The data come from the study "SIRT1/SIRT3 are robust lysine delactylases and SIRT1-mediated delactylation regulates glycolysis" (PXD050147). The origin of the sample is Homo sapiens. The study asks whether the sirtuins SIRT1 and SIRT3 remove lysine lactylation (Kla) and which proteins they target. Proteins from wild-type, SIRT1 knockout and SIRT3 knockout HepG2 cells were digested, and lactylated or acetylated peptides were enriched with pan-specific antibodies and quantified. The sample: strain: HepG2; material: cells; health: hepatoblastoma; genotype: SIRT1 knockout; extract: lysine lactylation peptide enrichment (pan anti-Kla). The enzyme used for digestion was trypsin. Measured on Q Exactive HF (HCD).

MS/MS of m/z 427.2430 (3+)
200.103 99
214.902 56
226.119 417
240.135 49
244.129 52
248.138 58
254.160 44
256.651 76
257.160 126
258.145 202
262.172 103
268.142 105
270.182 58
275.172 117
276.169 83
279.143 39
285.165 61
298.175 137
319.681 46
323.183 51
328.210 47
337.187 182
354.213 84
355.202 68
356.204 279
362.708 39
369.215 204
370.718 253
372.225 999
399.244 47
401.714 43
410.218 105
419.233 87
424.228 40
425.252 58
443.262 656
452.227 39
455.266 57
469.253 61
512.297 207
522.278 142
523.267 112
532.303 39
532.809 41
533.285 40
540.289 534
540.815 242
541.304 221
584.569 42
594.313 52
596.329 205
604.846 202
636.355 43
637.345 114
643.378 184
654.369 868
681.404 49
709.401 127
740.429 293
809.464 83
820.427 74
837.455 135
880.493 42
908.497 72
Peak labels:
y2 275.172
y3 372.225
y4 443.262
y5 643.378
y6 740.429
y6++ 370.718
y9++ 540.815
y10++ 604.846
b2 200.103
b3 356.204
b5 540.289
b6 637.345
b7 837.455
b7++ 419.233
b8 908.497
y2-H2O 257.160
y2-NH3 258.145
y3-H2O 354.213
y3-NH3 355.202
y4-H2O 425.252
y9-NH3++ 532.303
y10-NH3++ 596.329
b5-H2O 522.278
b5-NH3 523.267
b7-NH3 820.427
a3 328.210
a5 512.297
a7 809.464
internal PQ 226.119
internal RP 254.160
internal PK[Lactyl]-CO 270.182
internal QR 285.165
internal PK[Lactyl] 298.175
internal PK[Lactyl]A 369.215
internal QRPS 469.253
y9-NH3++ isotope 532.809
Top hit: AQRPSPK[Lactyl]APQK
Reliability: fair